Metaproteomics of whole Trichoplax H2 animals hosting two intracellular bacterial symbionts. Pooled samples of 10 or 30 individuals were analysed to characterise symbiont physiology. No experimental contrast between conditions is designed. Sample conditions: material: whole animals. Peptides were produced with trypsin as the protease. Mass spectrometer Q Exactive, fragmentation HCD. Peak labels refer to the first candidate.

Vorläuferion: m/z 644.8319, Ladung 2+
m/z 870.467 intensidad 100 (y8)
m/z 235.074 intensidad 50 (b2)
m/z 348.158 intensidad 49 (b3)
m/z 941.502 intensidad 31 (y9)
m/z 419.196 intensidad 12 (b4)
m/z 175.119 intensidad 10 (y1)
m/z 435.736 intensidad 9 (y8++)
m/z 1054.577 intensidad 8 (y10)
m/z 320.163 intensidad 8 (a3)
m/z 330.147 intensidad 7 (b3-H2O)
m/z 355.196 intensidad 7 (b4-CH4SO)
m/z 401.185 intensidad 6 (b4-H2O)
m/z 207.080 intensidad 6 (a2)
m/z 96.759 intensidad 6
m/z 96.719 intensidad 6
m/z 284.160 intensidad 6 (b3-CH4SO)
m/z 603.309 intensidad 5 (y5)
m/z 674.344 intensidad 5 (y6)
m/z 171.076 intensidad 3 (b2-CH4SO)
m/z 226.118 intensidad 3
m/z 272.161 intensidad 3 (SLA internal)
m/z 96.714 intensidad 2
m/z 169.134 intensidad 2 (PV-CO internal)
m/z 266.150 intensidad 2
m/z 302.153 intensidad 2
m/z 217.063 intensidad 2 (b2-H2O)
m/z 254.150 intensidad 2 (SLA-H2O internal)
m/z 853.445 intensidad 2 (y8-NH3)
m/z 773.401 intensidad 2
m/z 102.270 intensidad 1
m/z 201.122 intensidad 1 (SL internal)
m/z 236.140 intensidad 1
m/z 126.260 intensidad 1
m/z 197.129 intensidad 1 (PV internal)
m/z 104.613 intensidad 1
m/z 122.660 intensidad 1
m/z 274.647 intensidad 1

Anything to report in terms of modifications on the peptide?
Yes: oxidation on M1.

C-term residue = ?
Arginine [R].

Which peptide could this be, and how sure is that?
M(+15.99)SLAPVAGELER 0.99

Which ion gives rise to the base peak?
The peak at m/z 870.467 is the ion y8, which here means the last 8 residues (PVAGELER), charge 1+.

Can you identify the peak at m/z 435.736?
m/z 435.736, ion y8++, the last 8 residues (PVAGELER), charge 2+.